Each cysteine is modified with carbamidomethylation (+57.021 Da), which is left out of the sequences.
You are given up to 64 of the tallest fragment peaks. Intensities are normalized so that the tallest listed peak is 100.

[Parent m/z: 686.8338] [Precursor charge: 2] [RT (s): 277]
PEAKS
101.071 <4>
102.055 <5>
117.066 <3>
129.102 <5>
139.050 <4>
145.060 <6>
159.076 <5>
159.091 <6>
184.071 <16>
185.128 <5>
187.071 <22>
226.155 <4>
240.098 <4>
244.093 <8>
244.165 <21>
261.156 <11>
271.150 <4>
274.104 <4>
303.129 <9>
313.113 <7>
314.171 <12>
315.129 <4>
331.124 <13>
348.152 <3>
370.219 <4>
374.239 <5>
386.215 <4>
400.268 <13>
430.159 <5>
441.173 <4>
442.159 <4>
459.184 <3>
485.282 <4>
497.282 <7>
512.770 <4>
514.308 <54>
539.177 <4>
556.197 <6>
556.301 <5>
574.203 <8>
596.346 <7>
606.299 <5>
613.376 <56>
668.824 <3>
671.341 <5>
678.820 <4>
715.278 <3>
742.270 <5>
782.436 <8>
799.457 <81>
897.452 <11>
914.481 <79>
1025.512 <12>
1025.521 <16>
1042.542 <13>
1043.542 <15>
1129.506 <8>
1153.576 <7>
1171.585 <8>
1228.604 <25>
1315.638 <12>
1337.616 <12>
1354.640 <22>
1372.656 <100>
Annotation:
244.165: y2 +PK
400.268: y3 +R
514.308: y4 +N
613.376: y5 +V
799.457: y6 +W
914.481: y7 +D
1042.542: y8 +Q
1171.585: y9 +E
1228.604: y10 +G
1315.638: y11 +S
145.060: b2 +GS
331.124: b4 +GE
459.184: b5 +Q
574.203: b6 +D
1129.506: b10
129.102: y1-H2O
226.155: y2-H2O
497.282: y4-NH3
596.346: y5-NH3
782.436: y6-NH3
897.452: y7-NH3
1025.512: y8-NH3
512.770: y8-H2O++
1153.576: y9-H2O
606.299: y10-NH3++
184.071: b3-H2O
313.113: b4-H2O
441.173: b5-H2O
442.159: b5-NH3
556.197: b6-H2O
742.270: b7-H2O
117.066: a2
303.129: a4
1372.656: prec
159.076: internal-GE-CO
187.071: internal-GE
244.093: internal-QD
271.150: internal-NR
274.104: internal-SGE
315.129: internal-GEQ
370.219: internal-VNR
430.159: internal-GEQD
556.301: internal-WVNR
101.071: immonium Q
102.055: immonium E
159.091: immonium W
1043.542: y8 isotope
Proposed peptides: {"GSGEQDWVNRPK": "99%"}
Mods: none
Calculated monoisotopic mass: 1371.6531 Da
Share of listed intensity explained: 85%
Bond coverage: 10 of 11
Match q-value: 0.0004
Measured neutral mass: 1371.653 Da
Residues the ladder does not order: P11-K12

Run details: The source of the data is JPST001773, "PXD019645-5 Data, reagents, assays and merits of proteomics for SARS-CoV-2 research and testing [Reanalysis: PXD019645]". Proteins were subjected to digestion with trypsin. Instrument: Orbitrap Fusion Lumos.